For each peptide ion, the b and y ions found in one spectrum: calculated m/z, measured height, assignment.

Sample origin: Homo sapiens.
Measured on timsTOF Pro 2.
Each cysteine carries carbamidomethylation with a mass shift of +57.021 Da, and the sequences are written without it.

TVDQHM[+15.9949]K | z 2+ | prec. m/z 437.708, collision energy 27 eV
m=294.148;h=329 = y2+
m=316.150;h=512 = b3+
m=431.207;h=500 = y3+
m=559.266;h=549 = y4+
m=581.268;h=537 = b5+
m=674.293;h=1000 = y5+
m=773.361;h=402 = y6+

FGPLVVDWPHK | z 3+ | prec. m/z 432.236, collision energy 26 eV
m=284.172;h=758 = y2+
m=302.150;h=561 = b3+
m=381.224;h=727 = y3+
m=545.806;h=1000 = y9++
m=567.304;h=758 = y4+
m=682.331;h=364 = y5+
m=781.399;h=318 = y6+
m=880.468;h=151 = y7+
m=993.552;h=409 = y8+

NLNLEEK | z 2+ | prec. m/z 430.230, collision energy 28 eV
m=228.134;h=85 = b2+
m=276.155;h=521 = y2+
m=342.177;h=333 = b3+
m=405.198;h=111 = y3+
m=455.261;h=402 = b4+
m=518.282;h=325 = y4+
m=632.325;h=1000 = y5+
m=745.409;h=385 = y6+

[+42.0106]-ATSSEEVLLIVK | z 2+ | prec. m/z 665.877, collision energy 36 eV
m=246.181;h=228 = y2+
m=359.265;h=277 = y3+
m=389.167;h=327 = b4+
m=472.349;h=564 = y4+
m=518.209;h=505 = b5+
m=585.433;h=1000 = y5+
m=647.252;h=109 = b6+
m=684.502;h=584 = y6+
m=746.320;h=852 = b7+
m=813.544;h=366 = y7+
m=859.404;h=287 = b8+
m=942.587;h=208 = y8+
m=1029.619;h=109 = y9+
m=1116.651;h=238 = y10+

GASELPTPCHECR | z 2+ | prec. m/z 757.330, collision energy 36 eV
m=335.150;h=827 = y2+
m=345.140;h=269 = b4+
m=458.225;h=539 = b5+
m=464.192;h=673 = y3+
m=656.325;h=1000 = b7+
m=858.335;h=212 = y6+
m=959.382;h=461 = y7+
m=1050.467;h=846 = b10+
m=1056.435;h=731 = y8+

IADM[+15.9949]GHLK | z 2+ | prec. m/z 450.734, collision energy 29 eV
m=260.197;h=397 = y2+
m=300.155;h=262 = b3+
m=397.256;h=411 = y3+
m=454.277;h=766 = y4+
m=504.212;h=347 = b5+
m=601.313;h=724 = y5+
m=641.271;h=354 = b6+
m=716.340;h=688 = y6+
m=754.355;h=340 = b7+
m=787.377;h=1000 = y7+

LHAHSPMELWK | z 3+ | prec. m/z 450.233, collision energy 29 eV
m=251.150;h=540 = b2+
m=322.187;h=1000 = b3+
m=333.192;h=880 = y2+
m=446.276;h=540 = y3+
m=459.246;h=840 = b4+
m=546.278;h=920 = b5+
m=706.359;h=220 = y5+
m=774.372;h=880 = b7+
m=803.412;h=840 = y6+
m=903.414;h=440 = b8+
m=1098.540;h=880 = y9+

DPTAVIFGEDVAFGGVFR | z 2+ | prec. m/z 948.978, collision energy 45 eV
m=314.135;h=517 = b3+
m=385.172;h=681 = b4+
m=478.277;h=231 = y4+
m=484.240;h=1000 = b5+
m=535.299;h=571 = y5+
m=744.393;h=308 = b7+
m=1096.542;h=385 = y10+
m=1153.564;h=461 = y11+
m=1300.632;h=242 = y12+

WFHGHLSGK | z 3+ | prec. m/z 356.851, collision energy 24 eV
m=204.134;h=312 = y2+
m=291.166;h=771 = y3+
m=333.151;h=422 = b5++
m=334.155;h=615 = b2+
m=368.198;h=816 = y7++
m=404.250;h=670 = y4+
m=471.214;h=587 = b3+
m=541.309;h=752 = y5+
m=598.331;h=1000 = y6+
m=665.294;h=459 = b5+
m=735.390;h=202 = y7+

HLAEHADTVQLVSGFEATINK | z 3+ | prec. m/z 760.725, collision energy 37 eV
m=251.150;h=76 = b2+
m=261.156;h=197 = y2+
m=322.187;h=28 = b3+
m=374.240;h=79 = y3+
m=387.680;h=177 = b7++
m=438.204;h=203 = b8++
m=451.230;h=127 = b4+
m=475.287;h=183 = y4+
m=487.738;h=228 = b9++
m=533.282;h=124 = y10++
m=546.325;h=115 = y5+
m=551.767;h=1000 = b10++
m=588.289;h=68 = b5+
m=589.824;h=110 = y11++
m=608.309;h=428 = b11++
m=653.854;h=135 = y12++
m=657.844;h=141 = b12++
m=659.326;h=73 = b6+
m=675.367;h=73 = y6+
m=701.360;h=107 = b13++
m=703.388;h=115 = y13++
m=729.870;h=144 = b14++
m=774.353;h=155 = b7+
m=822.436;h=65 = y7+
m=867.926;h=146 = b16++
m=875.401;h=90 = b8+
m=879.457;h=237 = y8+
m=903.444;h=82 = b17++
m=953.968;h=76 = b18++
m=966.489;h=290 = y9+
m=974.469;h=144 = b9+
m=1065.557;h=68 = y10+
m=1072.055;h=155 = y20++
m=1102.528;h=34 = b10+
m=1178.642;h=62 = y11+
m=1215.612;h=28 = b11+
m=1306.700;h=172 = y12+